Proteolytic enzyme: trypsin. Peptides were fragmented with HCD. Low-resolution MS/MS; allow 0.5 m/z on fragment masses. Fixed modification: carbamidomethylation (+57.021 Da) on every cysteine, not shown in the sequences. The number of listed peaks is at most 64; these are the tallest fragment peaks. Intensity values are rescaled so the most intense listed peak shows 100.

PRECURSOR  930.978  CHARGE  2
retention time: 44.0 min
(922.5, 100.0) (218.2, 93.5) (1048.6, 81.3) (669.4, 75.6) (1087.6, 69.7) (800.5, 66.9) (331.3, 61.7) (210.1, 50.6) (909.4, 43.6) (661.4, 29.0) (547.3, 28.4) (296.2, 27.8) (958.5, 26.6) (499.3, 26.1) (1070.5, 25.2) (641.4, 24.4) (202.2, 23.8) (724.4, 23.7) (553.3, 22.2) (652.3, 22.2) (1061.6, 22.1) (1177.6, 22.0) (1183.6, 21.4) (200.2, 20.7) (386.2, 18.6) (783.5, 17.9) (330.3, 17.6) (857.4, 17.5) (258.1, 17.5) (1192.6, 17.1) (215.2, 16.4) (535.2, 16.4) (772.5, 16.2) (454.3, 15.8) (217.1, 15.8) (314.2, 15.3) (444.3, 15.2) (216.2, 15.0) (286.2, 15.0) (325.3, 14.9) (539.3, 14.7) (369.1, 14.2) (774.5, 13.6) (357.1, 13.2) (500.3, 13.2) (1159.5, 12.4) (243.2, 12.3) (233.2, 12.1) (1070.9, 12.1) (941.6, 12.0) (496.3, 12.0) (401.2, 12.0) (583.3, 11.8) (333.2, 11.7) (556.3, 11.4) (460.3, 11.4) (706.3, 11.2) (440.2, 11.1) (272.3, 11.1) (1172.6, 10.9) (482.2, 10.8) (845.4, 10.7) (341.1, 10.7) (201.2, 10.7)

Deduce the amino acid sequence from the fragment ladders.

For precursor m/z 930.978 and charge 2+: neutral mass 1859.941 Da.

y ladder, starting at 19.018 for water plus a proton, read from the C-terminus:
y2 218.2: +199.2 = perhaps A + K/Q (order unknown)
y3 331.3: +113.1 = L/I
y4 460.3: +129.0 = E
y5 547.3: +87.0 = S
y6 661.4: +114.1 = N
y7 774.5: +113.1 = L/I
y(n) 1061.6: +287.1 = perhaps M + R, or T + W (order unknown)
y(n) 1192.6: +131.0 = M
Between the last y ion and the whole peptide (MH+): 668.3 = a stretch of undetermined residues

b series from the N-terminal end, starting value H+ (1.007):
b(n) 200.2: +199.2 = perhaps A + K/Q (order unknown)
b(n) 386.2: +186.0 = perhaps W, or A + D, or E + G, or S + V (order unknown)
b(n) 499.3: +113.1 = L/I
b(n) 556.3: +57.0 = G
b(n) 669.4: +113.1 = L/I
b(n) 800.5: +131.1 = M
b(n) 857.4: +56.9 = G
b(n) 958.5: +101.1 = T
b(n) 1087.6: +129.1 = E

These singly charged ions give only part of the sequence: [199.2][186.0]LGLMGTELNSEL[199.2]. Each L may be isoleucine.

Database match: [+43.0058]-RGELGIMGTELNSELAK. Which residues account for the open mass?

[+43.0058]-R weighs 199.107, for the gap of 199.2.
GE weighs 186.064, for the gap of 186.0.
AK weighs 199.132, for the gap of 199.2.
Calculated mass 1859.941 Da; observed 1859.941 Da.

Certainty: 85%
Marked peaks: 218.2 y2, 669.4 b6, 1087.6 b10, 800.5 b7, 331.3 y3, 661.4 y6, 547.3 y5, 958.5 b9, 499.3 b4, 1070.5 b10-17, 641.4 a6, 652.3 b6-17, 1061.6 y10, 1183.6 b11-17, 200.2 b1, 386.2 b3, 783.5 b7-17, 857.4 b8, 1192.6 y11, 772.5 a7, 314.2 y3-17, 539.3 b5-17, 369.1 b3-17, 774.5 y7, 941.6 b9-17, 556.3 b5, 460.3 y4, 1172.6 a11, 482.2 b4-17